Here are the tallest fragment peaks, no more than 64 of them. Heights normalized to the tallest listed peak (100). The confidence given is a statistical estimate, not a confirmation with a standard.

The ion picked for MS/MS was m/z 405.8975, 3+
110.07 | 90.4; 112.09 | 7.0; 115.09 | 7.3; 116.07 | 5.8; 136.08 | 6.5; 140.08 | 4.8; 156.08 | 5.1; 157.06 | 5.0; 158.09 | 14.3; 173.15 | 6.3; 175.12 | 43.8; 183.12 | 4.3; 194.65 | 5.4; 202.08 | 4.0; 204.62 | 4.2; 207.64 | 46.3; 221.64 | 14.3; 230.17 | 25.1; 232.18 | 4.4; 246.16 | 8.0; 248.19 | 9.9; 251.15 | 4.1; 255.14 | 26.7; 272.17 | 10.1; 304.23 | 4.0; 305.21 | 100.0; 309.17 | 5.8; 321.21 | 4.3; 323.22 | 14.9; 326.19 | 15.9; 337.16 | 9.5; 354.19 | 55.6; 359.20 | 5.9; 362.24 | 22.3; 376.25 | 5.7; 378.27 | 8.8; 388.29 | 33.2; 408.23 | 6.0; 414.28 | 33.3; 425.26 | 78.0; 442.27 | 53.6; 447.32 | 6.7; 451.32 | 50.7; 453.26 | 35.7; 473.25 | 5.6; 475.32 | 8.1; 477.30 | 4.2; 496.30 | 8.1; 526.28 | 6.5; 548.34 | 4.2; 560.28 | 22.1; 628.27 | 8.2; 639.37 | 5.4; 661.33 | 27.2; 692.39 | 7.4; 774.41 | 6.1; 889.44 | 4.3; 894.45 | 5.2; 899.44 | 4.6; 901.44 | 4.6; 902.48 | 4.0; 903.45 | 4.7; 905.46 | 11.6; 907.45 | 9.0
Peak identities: 305.21: intact tag; 110.07: H immonium; 442.27: b1; 175.12: y1; 414.28: a1; 661.33: y6; 255.14: y2-NH3; 560.28: y5; 158.09: y1-NH3; 221.64: b1++; 272.17: y2; 112.09: R-NH3 immonium; 774.41: y7; 359.20: y3; 473.25: y4
What it could be: {"[TMTpro]-HLTSNSPR": 0.99}
Modified residues: a TMTpro tag on the N-terminus; Monoisotopic mass: 1214.6692 Da; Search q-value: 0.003

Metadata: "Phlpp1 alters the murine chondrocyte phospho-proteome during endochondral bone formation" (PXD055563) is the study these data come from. Sample origin: Mus musculus. Sample details: material: chondrocytes; extract: total protein (unenriched); fraction: 01. The peptides come from proteins digested with trypsin. Spectra were acquired on Orbitrap Fusion Lumos.